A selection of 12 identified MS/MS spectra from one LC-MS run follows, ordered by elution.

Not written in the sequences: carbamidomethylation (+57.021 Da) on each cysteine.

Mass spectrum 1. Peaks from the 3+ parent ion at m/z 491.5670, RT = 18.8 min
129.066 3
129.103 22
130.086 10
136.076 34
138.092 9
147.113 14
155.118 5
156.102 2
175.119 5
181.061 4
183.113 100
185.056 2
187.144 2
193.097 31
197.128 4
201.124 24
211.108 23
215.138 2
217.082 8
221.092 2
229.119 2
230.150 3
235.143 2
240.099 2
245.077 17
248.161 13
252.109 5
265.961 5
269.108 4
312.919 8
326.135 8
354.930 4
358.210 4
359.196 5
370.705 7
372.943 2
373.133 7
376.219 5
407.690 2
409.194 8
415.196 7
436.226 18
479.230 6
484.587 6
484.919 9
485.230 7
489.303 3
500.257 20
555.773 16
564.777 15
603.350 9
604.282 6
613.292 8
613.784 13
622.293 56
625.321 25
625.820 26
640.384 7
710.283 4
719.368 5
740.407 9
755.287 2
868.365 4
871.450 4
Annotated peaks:
147.113  y1 +K
248.161  y2 +T
376.219  y3 +Q
489.303  y4 +I
603.350  y5 +N
740.407  y6 +H
370.705  y6++
871.450  y7 +M
436.226  y7++
500.257  y8++ +Q
564.777  y9++ +E
622.293  y10++ +D
415.196  y10+++
229.119  b2 +EV
129.103  y1-H2O
130.086  y1-NH3
230.150  y2-H2O
358.210  y3-H2O
359.196  y3-NH3
555.773  y9-H2O++
613.292  y10-H2O++
613.784  y10-NH3++
211.108  b2-H2O
326.135  b3-H2O
201.124  a2
485.230  precursor-H2O+++
217.082  int DE-CO
245.077  int DE
252.109  int HN
269.108  int MH
373.133  int DEQ
Top candidate: EVDEQMHNIQTK with an M+1 precursor
Probability correct: 99%

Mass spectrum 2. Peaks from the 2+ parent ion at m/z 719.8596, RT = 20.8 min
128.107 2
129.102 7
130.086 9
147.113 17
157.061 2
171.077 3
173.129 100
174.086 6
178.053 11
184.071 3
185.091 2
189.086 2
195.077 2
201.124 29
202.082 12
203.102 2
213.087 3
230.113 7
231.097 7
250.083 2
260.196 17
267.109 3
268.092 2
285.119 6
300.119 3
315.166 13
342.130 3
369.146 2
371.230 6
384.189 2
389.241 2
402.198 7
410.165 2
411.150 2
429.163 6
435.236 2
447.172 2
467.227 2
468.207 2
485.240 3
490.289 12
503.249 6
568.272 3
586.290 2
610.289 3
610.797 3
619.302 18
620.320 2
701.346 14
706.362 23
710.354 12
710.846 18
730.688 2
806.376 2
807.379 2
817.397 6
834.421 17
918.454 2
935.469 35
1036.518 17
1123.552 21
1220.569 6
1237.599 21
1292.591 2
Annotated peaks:
147.113  y1 +K
260.196  y2 +I
389.241  y3 +E
490.289  y4 +T
706.362  y6 +SE
834.421  y7 +Q
935.469  y8 +T
1036.518  y9 +T
1123.552  y10 +S
1237.599  y11 +N
619.302  y11++
201.124  b2 +SL
315.166  b3 +N
402.198  b4 +S
503.249  b5 +T
129.102  y1-H2O
130.086  y1-NH3
371.230  y3-H2O
817.397  y7-NH3
1220.569  y11-NH3
610.289  y11-H2O++
384.189  b4-H2O
485.240  b5-H2O
586.290  b6-H2O
173.129  a2
710.354  precursor-H2O++
710.846  precursor-NH3++
171.077  int ST-H2O
174.086  int NS-CO
184.071  int NS-H2O
185.091  int TT-H2O
189.086  int ST
202.082  int NS
203.102  int TT
213.087  int ET-H2O
230.113  int TQ
231.097  int ET
447.172  int SETE
Top candidate: SLNSTTQSETEIK with an M+1 precursor
Probability correct: 99%

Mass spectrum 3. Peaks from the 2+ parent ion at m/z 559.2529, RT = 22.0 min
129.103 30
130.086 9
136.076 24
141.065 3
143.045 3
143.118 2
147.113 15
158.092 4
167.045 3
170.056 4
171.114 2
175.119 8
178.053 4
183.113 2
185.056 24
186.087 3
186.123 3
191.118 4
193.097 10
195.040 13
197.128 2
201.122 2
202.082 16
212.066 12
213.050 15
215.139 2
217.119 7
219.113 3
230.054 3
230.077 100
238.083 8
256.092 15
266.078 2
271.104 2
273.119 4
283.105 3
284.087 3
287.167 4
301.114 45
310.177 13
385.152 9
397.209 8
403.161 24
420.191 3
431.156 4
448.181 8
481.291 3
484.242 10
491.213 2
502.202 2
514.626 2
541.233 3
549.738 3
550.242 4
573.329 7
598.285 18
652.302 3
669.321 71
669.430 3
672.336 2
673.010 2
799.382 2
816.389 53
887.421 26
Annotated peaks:
147.113  y1 +K
310.177  y2 +Y
397.209  y3 +S
484.242  y4 +S
598.285  y5 +N
669.321  y6 +A
816.389  y7 +F
887.421  y8 +A
230.077  b2 +DN
301.114  b3 +A
448.181  b4 +F
129.103  y1-H2O
130.086  y1-NH3
212.066  b2-H2O
213.050  b2-NH3
283.105  b3-H2O
284.087  b3-NH3
431.156  b4-NH3
202.082  a2
273.119  a3
420.191  a4
550.242  precursor-NH3++
158.092  int NA-CO
186.087  int NA
191.118  int AF-CO
219.113  int AF
136.076  imm(Y)
Top candidate: DNAFANSSYK with an M+1 precursor
Probability correct: 99%

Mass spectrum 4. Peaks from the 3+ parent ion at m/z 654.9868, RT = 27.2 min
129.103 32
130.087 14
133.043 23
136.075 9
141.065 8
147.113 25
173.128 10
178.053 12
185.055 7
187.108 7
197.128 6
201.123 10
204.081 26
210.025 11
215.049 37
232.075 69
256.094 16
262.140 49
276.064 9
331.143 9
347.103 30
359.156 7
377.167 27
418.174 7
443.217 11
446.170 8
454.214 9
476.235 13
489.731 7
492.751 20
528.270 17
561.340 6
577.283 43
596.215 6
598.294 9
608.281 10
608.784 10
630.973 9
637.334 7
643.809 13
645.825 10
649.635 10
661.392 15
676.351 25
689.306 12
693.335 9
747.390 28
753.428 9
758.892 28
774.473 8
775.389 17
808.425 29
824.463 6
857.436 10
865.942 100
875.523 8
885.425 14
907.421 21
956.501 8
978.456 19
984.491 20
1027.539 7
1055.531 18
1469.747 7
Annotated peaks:
147.113  y1 +K
262.140  y2 +D
377.167  y3 +D
476.235  y4 +V
577.283  y5 +T
676.351  y6 +V
747.390  y7 +A
907.421  y8 +C
454.214  y8++
978.456  y9 +A
489.731  y9++
758.892  y14++
808.425  y15++ +V
865.942  y16++ +D
630.973  y17+++ +C
232.075  b2 +AC
347.103  b3 +D
446.170  b4 +V
689.306  b6 +SR
885.425  b8 +PV
443.217  b8++
984.491  b9 +V
492.751  b9++
1055.531  b10 +A
528.270  b10++
608.281  b11++ +C
643.809  b12++ +A
693.335  b13++ +V
129.103  y1-H2O
130.087  y1-NH3
359.156  y3-H2O
857.436  y16-NH3++
204.081  a2
418.174  a4
956.501  a9
1027.539  a10
173.128  int VT-CO
187.108  int VS
197.128  int PV
201.123  int VT
276.064  int CD
331.143  int VAC
133.043  imm(C(cam))
608.784  b11++ 13C
Top candidate: ACDVSRPVVACAVTVDDK with an M+1 precursor
Probability correct: 99%

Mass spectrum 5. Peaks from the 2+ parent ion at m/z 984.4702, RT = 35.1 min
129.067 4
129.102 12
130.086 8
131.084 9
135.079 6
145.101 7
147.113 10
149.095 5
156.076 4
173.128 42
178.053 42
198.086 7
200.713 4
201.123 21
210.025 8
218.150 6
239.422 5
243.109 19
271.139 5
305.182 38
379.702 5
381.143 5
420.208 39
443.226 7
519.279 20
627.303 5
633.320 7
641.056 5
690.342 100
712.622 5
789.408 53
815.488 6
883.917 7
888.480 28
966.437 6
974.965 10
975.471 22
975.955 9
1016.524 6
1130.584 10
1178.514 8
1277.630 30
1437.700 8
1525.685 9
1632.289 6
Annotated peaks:
147.113  y1 +K
218.150  y2 +A
305.182  y3 +S
420.208  y4 +D
519.279  y5 +V
633.320  y6 +N
690.342  y7 +G
789.408  y8 +V
888.480  y9 +V
1016.524  y10 +Q
1130.584  y11 +N
1277.630  y12 +F
1437.700  y13 +C
883.917  y17++
201.123  b2 +SL
443.226  b5 +GGQ
1178.514  b11
129.102  y1-H2O
130.086  y1-NH3
173.128  a2
974.965  precursor-H2O++
243.109  int NQ
271.139  int VGN
975.471  precursor-H2O++ 13C
Top candidate: SLGGQSCFNQVVGNVDSAK with an M+1 precursor
Probability correct: 99%

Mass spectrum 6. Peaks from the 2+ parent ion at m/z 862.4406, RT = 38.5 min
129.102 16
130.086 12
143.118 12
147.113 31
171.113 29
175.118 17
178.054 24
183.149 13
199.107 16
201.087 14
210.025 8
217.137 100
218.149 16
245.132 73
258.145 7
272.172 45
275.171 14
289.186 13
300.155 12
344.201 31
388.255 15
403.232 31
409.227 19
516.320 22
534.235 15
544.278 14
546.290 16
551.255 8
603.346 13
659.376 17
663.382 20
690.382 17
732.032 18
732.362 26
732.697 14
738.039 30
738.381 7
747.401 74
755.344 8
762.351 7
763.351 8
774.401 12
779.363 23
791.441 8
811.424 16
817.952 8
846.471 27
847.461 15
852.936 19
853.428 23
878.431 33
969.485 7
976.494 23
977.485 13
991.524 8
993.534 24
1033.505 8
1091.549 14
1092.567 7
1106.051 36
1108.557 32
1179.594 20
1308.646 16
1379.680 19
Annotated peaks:
147.113  y1 +K
275.171  y2 +Q
388.255  y3 +L
516.320  y4 +Q
603.346  y5 +S
690.382  y6 +S
747.401  y7 +G
846.471  y8 +V
993.534  y9 +F
1108.557  y10 +D
1179.594  y11 +A
1308.646  y12 +E
1379.680  y13 +A
245.132  b2 +MI
344.201  b3 +V
544.278  b5 +AE
1033.505  b10
129.102  y1-H2O
130.086  y1-NH3
258.145  y2-NH3
1091.549  y10-NH3
217.137  a2
852.936  precursor-H2O++
853.428  precursor-NH3++
143.118  int VA-CO
171.113  int VA
201.087  int AE
300.155  int VAE
Top candidate: MIVAEADFVGSSQLQK with an M+1 precursor
Probability correct: 99%

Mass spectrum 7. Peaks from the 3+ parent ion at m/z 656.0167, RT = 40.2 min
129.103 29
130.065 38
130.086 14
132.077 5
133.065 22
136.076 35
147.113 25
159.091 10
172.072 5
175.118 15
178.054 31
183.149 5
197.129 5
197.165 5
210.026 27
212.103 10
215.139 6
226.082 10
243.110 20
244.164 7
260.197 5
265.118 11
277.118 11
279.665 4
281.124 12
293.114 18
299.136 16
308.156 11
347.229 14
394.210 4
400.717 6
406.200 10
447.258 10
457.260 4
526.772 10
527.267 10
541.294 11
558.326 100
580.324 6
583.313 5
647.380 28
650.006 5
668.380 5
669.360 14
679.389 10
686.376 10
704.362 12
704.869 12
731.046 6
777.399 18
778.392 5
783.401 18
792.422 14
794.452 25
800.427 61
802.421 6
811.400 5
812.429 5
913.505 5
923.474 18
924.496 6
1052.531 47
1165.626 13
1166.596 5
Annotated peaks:
147.113  y1 +K
260.197  y2 +I
347.229  y3 +S
558.326  y5 +PN
279.665  y5++
686.376  y6 +Q
800.427  y7 +N
400.717  y7++
913.505  y8 +I
457.260  y8++
647.380  b5
794.452  b6 +F
923.474  b7 +E
1052.531  b8 +E
526.772  b8++
1165.626  b9 +I
583.313  b9++
704.362  b11++ +NQ
129.103  y1-H2O
130.086  y1-NH3
541.294  y5-NH3
668.380  y6-H2O
669.360  y6-NH3
783.401  y7-NH3
650.006  precursor-NH3+++
212.103  int PN
243.110  int NQ
265.118  int YE-CO
277.118  int FE
281.124  int PNS-H2O
293.114  int YE
299.136  int PNS
406.200  int IYE
136.076  imm(Y)
704.869  b11++ 13C
Top candidate: KIYELFEEINQPNSIK with an M+1 precursor
Probability correct: 99%

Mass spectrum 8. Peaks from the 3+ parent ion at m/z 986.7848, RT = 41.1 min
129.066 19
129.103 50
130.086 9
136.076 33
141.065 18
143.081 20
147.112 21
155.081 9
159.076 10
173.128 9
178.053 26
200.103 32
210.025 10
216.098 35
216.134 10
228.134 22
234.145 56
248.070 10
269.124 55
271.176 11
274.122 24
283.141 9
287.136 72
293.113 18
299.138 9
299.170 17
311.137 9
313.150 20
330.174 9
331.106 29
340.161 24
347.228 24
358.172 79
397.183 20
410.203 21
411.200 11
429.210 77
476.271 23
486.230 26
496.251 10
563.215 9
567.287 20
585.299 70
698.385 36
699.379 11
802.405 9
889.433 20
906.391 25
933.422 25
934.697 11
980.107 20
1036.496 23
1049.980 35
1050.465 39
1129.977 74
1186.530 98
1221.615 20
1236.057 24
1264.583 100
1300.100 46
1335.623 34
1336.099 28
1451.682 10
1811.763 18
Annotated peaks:
147.112  y1 +K
234.145  y2 +S
347.228  y3 +I
476.271  y4 +E
802.405  y6 +YY
889.433  y7 +S
1036.496  y8 +F
1221.615  y10 +GK
1811.763  y15
906.391  y15++
1049.980  y18++ +STV
1129.977  y19++ +C
1186.530  y20++ +L
1236.057  y21++ +V
1264.583  y22++ +G
1300.100  y23++ +A
1335.623  y24++ +A
933.422  y25+++ +Q
159.076  b2 +AS
287.136  b3 +Q
358.172  b4 +A
429.210  b5 +A
486.230  b6 +G
585.299  b7 +V
698.385  b8 +L
129.103  y1-H2O
130.086  y1-NH3
216.134  y2-H2O
141.065  b2-H2O
269.124  b3-H2O
340.161  b4-H2O
411.200  b5-H2O
567.287  b7-H2O
330.174  a4
980.107  precursor-H2O+++
129.066  int AG
143.081  int AA
200.103  int QA
216.098  int SQ
228.134  int AGV
248.070  int CS
274.122  int LC
293.113  int YE
299.170  int AAGV
136.076  imm(Y)
Top candidate: ASQAAGVLCSTVDMDNDGKFSYYEISK with an M+2 precursor
Probability correct: 99%

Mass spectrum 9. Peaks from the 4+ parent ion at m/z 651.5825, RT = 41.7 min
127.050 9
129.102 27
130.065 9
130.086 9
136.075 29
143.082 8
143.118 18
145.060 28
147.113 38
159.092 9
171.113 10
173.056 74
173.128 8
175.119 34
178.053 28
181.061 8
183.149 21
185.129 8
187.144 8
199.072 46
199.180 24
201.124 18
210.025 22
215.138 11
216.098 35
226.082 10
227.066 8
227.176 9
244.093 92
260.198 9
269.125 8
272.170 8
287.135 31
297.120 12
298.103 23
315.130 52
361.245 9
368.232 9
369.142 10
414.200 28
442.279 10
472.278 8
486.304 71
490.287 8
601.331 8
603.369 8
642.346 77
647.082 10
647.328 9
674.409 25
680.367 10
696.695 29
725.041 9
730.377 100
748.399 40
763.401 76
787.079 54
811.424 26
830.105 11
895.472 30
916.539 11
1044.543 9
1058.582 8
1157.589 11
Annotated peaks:
175.119  y1 +R
486.304  y4 +TPI
601.331  y5 +D
748.399  y6 +F
895.472  y7 +F
1044.543  y18++
696.695  y18+++
730.377  y19+++ +T
763.401  y20+++ +V
787.079  y21+++ +A
173.056  b2 +N[Deamidated]G
244.093  b3 +A
315.130  b4 +A
414.200  b5 +V
368.232  y3-NH3
226.082  b3-H2O
227.066  b3-NH3
297.120  b4-H2O
298.103  b4-NH3
145.060  a2
216.098  a3
287.135  a4
647.082  precursor-NH3++++
143.082  int AA
143.118  int AV-CO
171.113  int AV
173.128  int VT-CO
201.124  int VT
647.328  precursor-NH3++++ 13C
Top candidate: N[Deamidated]GAAVTGVTDRNTVVNHFFDTPIR with an M+1 precursor
Probability correct: 90%

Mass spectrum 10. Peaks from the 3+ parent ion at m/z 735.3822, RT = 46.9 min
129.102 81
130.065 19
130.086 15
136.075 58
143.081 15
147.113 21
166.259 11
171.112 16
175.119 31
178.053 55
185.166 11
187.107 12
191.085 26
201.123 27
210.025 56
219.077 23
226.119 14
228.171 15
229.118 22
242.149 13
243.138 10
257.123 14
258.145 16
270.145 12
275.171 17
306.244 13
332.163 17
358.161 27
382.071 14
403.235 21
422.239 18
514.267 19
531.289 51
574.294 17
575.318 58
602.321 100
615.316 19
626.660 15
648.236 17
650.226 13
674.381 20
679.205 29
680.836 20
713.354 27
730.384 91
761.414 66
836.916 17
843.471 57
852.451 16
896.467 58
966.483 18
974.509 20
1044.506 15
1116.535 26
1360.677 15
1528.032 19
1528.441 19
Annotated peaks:
147.113  y1 +K
275.171  y2 +Q
403.235  y3 +Q
531.289  y4 +Q
602.321  y5 +A
730.384  y6 +Q
843.471  y7 +L
422.239  y7++
974.509  y8 +M
229.118  b2 +ID
358.161  b3 +E
1116.535  b10
615.316  b11++ +L
1360.677  b12 +M
680.836  b12++
836.916  b15++ +LQA
129.102  y1-H2O
130.086  y1-NH3
258.145  y2-NH3
514.267  y4-NH3
713.354  y6-NH3
896.467  b8-H2O
201.123  a2
242.149  int LQ
257.123  int QQ
Top candidate: IDELDKSISDLMLQAQQQK with an M+1 precursor
Probability correct: 99%

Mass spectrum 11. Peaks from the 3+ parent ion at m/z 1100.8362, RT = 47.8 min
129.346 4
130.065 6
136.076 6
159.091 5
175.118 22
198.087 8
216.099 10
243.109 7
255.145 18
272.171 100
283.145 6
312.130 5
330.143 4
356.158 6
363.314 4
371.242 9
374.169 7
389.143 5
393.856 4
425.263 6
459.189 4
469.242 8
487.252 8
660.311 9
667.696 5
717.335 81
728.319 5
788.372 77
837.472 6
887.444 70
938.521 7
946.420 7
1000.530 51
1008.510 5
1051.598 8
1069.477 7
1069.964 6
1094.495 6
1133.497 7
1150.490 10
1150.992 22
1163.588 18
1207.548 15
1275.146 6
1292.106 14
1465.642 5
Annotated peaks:
175.118  y1 +R
272.171  y2 +P
371.242  y3 +V
660.311  y5 +CE
717.335  y6 +G
788.372  y7 +A
887.444  y8 +V
1000.530  y9 +I
1163.588  y10 +Y
374.169  b4
487.252  b5 +I
946.420  b10
255.145  y2-NH3
356.158  b4-H2O
469.242  b5-H2O
728.319  b8-H2O
1094.495  precursor-H2O+++
198.087  int TN-H2O
216.099  int TN
243.109  int NQ
136.076  imm(Y)
159.091  imm(W)
Top candidate: GTNTIDGSEAWCSSIVDTNQYIVAGCEVPR with an M+1 precursor
Probability correct: 85%

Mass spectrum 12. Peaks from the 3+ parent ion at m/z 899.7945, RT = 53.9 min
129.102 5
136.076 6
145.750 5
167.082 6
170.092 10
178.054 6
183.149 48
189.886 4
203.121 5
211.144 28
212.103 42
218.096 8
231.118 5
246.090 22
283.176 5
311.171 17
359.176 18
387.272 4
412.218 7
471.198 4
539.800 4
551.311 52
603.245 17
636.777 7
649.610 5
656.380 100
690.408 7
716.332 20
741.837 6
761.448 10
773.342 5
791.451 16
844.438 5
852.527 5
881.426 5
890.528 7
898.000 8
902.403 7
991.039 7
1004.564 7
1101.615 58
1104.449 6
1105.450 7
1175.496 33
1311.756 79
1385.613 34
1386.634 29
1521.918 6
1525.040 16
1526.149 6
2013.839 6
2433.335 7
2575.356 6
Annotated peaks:
690.408  y6
791.451  y7 +T
890.528  y8 +V
1004.564  y9 +N
1101.615  y10 +P
551.311  y10++
1311.756  y12 +PL
656.380  y12++
1521.918  y14 +PI
761.448  y14++
898.000  y17++ +SDA
991.039  y19++ +GE
246.090  b2 +NM
359.176  b3 +I
603.245  b5 +ED
716.332  b6 +I
773.342  b7 +G
902.403  b8 +E
1104.449  b10 +SD
1175.496  b11 +A
1385.613  b13 +PI
129.102  y1-H2O
471.198  b4-NH3
218.096  a2
183.149  int PI-CO
211.144  int PI
212.103  int PN
311.171  int PNV
412.218  int PNVT
1105.450  b10 13C
Top candidate: NMIEDIGESDAPIPLPNVTSTILEK with an M+1 precursor
Probability correct: 99%

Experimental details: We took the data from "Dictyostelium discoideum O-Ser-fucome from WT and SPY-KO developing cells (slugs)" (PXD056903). Taxonomy: Dictyostelium discoideum. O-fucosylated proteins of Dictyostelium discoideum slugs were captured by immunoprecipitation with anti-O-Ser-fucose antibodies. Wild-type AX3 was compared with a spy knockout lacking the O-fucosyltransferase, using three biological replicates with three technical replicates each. Sample conditions: strain: AX3; genotype: wild type; treatment: immunoprecipitation with anti-O-Ser-fucose antibody; extract: anti-FOS immunoprecipitate. Enzymatic digestion was performed using trypsin. Instrument: Q Exactive Plus (fragmentation by HCD).